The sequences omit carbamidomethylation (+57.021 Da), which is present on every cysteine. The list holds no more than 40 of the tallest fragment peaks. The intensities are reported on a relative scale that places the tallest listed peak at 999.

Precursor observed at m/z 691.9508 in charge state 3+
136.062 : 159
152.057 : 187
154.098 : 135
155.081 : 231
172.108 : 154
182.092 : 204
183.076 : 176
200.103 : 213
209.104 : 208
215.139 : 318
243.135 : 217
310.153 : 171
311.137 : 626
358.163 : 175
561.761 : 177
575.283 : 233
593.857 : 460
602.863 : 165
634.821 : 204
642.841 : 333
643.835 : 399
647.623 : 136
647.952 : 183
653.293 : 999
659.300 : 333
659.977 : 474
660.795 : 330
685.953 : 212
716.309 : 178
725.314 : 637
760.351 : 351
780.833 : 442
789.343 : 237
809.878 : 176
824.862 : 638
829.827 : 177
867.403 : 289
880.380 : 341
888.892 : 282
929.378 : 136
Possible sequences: no confident match
Measured neutral mass: 2072.831 Da

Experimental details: In terms of species, the sample is from Homo sapiens. Instrument = Orbitrap Fusion.